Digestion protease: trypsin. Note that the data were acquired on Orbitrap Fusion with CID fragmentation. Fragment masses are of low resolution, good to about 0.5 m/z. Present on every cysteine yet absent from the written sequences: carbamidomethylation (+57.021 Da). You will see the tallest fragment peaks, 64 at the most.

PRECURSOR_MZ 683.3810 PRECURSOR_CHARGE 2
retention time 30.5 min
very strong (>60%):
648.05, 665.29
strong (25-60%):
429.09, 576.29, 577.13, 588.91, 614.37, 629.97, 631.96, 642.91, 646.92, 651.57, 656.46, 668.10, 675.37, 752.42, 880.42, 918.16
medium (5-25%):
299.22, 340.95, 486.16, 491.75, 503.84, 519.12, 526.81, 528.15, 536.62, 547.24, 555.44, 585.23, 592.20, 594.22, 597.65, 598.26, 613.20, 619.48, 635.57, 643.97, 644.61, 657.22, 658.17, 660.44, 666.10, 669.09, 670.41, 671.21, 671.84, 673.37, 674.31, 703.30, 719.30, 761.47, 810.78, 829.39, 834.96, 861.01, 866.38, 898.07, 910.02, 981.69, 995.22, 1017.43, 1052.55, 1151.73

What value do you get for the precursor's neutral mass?
Subtract 1.00728 from the m/z and multiply the result by 2: 1364.747 Da.

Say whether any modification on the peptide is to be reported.
No modification to report.

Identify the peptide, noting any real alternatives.
TLVATKFQESNK
Probability correct: 99%

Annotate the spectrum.
614.37 b6, 752.42 y6, 880.42 y7, 576.29 y10 2+, 981.69 y8, 1151.73 y10, 1052.55 y9, 486.16 b5, 761.47 b7, 526.81 y9 2+